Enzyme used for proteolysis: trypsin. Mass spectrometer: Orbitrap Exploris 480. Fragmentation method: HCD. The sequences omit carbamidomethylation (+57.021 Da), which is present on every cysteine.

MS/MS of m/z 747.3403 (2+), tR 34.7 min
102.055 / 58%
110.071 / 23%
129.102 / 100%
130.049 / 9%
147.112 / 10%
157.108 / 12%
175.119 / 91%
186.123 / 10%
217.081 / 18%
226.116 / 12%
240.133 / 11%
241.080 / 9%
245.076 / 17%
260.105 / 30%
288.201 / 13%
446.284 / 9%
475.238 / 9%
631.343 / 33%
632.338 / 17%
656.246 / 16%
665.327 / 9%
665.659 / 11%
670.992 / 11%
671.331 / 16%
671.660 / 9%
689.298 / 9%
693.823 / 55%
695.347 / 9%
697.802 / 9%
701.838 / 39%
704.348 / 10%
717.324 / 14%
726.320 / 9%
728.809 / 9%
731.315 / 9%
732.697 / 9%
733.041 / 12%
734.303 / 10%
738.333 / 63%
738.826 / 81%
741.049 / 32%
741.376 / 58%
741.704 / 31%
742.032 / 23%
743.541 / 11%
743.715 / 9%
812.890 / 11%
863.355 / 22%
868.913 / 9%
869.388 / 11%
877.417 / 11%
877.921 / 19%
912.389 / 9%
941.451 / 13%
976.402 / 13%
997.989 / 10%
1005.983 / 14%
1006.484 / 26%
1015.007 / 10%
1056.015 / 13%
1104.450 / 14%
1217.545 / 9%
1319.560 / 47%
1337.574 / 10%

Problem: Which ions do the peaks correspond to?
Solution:
175.119,y1 +R
475.238,y3 +YH
631.343,y4 +R
697.802,y10 2+
260.105,b2 +VC
1319.560,b10
157.108,y1-H2O
976.402,y7-NH3
1104.450,y8-NH3
1217.545,y9-NH3
689.298,y10-NH3 2+
738.333,parent-H2O 2+
738.826,parent-NH3 2+
110.071,imm H

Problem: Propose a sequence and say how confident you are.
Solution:
1) VCLQSCDRYHR (0.99)

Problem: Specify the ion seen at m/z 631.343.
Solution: Ion y4 is the peak at m/z 631.343: the last 4 residues (RYHR), charge 1+.

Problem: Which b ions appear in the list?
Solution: b2 and b10.

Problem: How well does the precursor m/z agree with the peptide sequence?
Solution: Calc. m/z 747.3405, error -0.2 ppm.